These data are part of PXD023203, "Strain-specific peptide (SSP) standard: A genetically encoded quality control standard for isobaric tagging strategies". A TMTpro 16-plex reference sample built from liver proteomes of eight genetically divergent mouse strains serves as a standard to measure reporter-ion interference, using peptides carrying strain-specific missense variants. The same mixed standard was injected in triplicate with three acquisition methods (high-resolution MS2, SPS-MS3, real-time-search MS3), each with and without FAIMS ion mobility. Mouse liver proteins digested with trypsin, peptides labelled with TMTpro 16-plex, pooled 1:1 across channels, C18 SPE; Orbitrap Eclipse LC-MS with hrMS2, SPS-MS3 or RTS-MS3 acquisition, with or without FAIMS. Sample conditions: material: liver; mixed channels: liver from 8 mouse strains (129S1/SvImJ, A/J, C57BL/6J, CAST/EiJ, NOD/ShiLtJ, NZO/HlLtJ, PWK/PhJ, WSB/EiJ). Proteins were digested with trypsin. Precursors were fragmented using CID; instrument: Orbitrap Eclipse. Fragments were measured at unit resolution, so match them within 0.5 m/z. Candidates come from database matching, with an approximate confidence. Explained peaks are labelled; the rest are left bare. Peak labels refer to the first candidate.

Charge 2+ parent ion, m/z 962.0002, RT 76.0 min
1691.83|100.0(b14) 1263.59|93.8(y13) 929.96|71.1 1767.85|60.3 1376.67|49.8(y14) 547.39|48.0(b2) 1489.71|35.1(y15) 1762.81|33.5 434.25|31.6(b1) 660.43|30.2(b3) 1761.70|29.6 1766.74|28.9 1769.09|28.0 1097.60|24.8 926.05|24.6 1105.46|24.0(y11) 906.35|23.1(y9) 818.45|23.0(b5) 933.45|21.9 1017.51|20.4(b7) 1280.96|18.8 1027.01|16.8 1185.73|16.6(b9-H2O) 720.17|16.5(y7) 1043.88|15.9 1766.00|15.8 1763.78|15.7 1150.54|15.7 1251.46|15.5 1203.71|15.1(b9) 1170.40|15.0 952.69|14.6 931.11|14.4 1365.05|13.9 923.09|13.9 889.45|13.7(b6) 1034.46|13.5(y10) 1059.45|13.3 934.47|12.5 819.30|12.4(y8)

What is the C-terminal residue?
Arginine, R.

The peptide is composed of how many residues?
The peptide is 16 residues long.

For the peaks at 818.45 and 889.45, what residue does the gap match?
Taking the difference yields 71.00, in agreement with alanine (A), residue mass 71.04.

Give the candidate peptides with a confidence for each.
(+304.21)-EILGTAQSVGCNVDGR
Probability correct: 0.99